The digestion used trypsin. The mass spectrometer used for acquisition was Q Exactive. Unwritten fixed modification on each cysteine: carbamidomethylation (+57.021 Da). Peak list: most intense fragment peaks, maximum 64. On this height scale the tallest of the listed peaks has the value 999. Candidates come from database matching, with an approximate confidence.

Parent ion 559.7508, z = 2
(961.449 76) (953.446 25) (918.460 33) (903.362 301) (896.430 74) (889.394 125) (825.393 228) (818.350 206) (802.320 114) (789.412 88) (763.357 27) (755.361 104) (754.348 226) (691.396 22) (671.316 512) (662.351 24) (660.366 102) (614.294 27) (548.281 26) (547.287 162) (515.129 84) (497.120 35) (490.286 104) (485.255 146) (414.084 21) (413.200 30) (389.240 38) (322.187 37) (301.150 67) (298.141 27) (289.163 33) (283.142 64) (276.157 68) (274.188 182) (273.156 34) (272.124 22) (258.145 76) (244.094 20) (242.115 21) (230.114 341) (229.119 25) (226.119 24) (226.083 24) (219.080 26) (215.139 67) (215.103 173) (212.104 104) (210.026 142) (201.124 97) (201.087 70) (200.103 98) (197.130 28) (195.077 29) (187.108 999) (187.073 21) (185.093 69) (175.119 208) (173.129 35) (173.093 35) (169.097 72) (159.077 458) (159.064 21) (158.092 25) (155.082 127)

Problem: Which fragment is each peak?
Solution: [(158.09, "y1-NH3"), (159.08, "b2"), (175.12, "y1"), (200.10, "internal-GAA"), (212.10, "b3-H2O"), (230.11, "b3"), (273.16, "a4"), (283.14, "b4-H2O"), (301.15, "b4"), (322.19, "y2"), (485.26, "y3"), (614.29, "y4"), (671.32, "y5"), (754.35, "y6-CH4SO"), (818.35, "y6"), (825.39, "y7-CH4SO"), (889.39, "y7"), (896.43, "y8-CH4SO"), (953.45, "y9-CH4SO")]

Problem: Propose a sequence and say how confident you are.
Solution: TGAAM[+15.9949]GEYFR
Estimated probability: 99%

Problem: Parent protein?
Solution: ATP synthase subunit alpha (PDEL1432_LOCUS2226, A0A7S0UGS9, Pseudo-nitzschia delicatissima), residues 277 to 286; it is shared, with other genes numbering 2.